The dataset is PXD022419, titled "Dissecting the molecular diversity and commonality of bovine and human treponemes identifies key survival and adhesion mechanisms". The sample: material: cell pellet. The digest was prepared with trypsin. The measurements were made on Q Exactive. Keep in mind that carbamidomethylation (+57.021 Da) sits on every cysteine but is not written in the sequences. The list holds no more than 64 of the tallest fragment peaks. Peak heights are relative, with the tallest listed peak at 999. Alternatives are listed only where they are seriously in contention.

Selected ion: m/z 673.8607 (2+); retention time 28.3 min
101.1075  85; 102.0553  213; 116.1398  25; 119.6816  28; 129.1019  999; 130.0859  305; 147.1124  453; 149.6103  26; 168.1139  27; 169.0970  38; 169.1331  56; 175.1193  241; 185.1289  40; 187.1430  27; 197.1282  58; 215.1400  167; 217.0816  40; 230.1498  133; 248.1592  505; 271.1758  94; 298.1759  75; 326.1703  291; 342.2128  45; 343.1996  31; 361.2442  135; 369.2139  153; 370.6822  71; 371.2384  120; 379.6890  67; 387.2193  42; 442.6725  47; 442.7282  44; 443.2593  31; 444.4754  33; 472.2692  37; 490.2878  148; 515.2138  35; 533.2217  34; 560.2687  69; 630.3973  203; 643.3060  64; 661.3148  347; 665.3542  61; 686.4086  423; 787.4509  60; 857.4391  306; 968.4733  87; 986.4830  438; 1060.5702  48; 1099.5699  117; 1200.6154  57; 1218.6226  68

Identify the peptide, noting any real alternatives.
* KGTGSETPVELTK | firm

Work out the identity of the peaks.
147.1124	y1
248.1592	y2
361.2442	y3
490.2878	y4
686.4086	y6
787.4509	y7
1218.6226	y12
560.2687	b6
661.3148	b7
379.6890	b8(2+)
857.4391	b9
986.4830	b10
1099.5699	b11
1200.6154	b12
129.1019	y1-H2O
130.0859	y1-NH3
230.1498	y2-H2O
472.2692	y4-H2O
168.1139	b2-H2O
169.0970	b2-NH3
643.3060	b7-H2O
370.6822	b8-H2O(2+)
968.4733	b10-H2O
101.1075	a1
665.3542	precursor-NH3(2+)
169.1331	internal-PV-CO
187.1430	internal-LT-CO
197.1282	internal-PV
215.1400	internal-LT
217.0816	internal-SE
298.1759	internal-TPV
326.1703	internal-PVE
102.0553	E immonium

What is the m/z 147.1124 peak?
For m/z 147.1124, the assignment is y1: the last residue (K), charge 1+.